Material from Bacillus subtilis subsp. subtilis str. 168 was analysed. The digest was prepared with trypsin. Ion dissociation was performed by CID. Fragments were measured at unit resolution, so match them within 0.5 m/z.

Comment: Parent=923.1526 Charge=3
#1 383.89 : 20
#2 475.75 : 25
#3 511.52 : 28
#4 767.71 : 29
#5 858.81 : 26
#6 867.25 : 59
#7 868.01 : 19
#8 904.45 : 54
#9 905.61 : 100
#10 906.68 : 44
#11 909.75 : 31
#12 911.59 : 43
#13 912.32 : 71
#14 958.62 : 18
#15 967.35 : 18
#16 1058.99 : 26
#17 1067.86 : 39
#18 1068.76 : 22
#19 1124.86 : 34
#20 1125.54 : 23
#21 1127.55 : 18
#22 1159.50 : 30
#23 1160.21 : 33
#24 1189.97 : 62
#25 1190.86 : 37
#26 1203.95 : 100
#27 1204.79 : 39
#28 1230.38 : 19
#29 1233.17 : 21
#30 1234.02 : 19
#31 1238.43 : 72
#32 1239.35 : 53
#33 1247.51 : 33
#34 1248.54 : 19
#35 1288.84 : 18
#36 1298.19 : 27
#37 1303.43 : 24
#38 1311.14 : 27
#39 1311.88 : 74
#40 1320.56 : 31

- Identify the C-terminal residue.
  That is lysine (K).

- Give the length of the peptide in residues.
  Peptide length = 25 residues.

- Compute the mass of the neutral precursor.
  It comes to 2766.436 Da, via (m/z − 1.00728) × 3.

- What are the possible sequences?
  MRINHNIAALNTLNRLSSNNSASQK
Chance of being right: 99%

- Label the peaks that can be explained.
  909.75 -> y_17++, 1127.55 -> y_21++, 383.89 -> b_6++, 475.75 -> b_8++, 511.52 -> b_9++, 867.25 -> b_15++, 967.35 -> b_17++, 1067.86 -> b_19++, 1124.86 -> b_20++, 1203.95 -> b_22++, 1247.51 -> b_23++, 1311.14 -> b_24++, 1159.50 -> b_21-H2O++ or b_21-NH3++

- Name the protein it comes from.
  Flagellin (hag, P02968), residues 1 to 25.

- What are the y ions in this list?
  y17 and y21.

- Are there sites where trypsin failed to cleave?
  2, namely after R2 and R15.